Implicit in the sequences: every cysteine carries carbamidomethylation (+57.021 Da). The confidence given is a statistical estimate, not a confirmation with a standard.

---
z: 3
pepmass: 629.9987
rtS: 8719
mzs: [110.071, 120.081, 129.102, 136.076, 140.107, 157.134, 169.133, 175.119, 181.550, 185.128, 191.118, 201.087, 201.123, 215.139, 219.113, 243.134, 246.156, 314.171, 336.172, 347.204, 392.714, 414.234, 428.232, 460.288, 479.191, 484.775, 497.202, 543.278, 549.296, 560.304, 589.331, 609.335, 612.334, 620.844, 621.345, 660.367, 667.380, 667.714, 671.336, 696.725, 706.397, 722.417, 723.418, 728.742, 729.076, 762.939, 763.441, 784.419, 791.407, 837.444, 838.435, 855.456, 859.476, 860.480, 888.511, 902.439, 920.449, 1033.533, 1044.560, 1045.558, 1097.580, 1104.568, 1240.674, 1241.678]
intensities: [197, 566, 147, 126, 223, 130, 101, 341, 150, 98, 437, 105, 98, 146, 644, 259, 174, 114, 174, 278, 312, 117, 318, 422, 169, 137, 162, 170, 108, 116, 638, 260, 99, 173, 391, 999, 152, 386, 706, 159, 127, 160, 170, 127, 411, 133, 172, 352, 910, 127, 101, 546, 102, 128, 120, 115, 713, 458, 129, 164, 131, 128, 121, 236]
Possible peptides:
  [Propionyl]-KTQEQLALEMAELTAR | 0.85
  none of these | 0.15
Molecular formula: C80H138N22O28S
Monoisotopic mass: 1886.9772 Da
Error: -1.5 ppm
Explained intensity: 59%
Backbone bonds with an ion: 14 of 15
Precursor neutral mass: 1886.974 Da
Residues the ladder does not order: T2-Q3
Assigned peaks: a1 157.134 | y1 175.119 | b1 185.128 | AE internal 201.087 | LT internal 215.139 | LE internal 243.134 | y2 246.156 | ALE internal 314.171 | b5++ 336.172 | y3 347.204 | b6++ 392.714 | b3 414.234 | b7++ 428.232 | y4 460.288 | b8++ 484.775 | b4 543.278 | b9++ 549.296 | y5 589.331 | y11++ 609.335 | y6 660.367 | b5 671.336 | b6 784.419 | y7 791.407 | b7-H2O 837.444 | b7-NH3 838.435 | b7 855.456 | y8-H2O 902.439 | y8 920.449 | y9 1033.533 | b9 1097.580 | y10 1104.568

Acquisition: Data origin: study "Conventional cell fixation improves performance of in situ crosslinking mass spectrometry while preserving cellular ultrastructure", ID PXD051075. The study covers Escherichia coli and Homo sapiens. Experimental condition: strain: A549; material: cells; treatment: no fixation; dose: 1 mM labeling reagent; time: 30 min labeling; medium: Ham's F-12K with 10% FBS. The protease here was trypsin. MS instrument: Orbitrap Eclipse | fragmentation: HCD.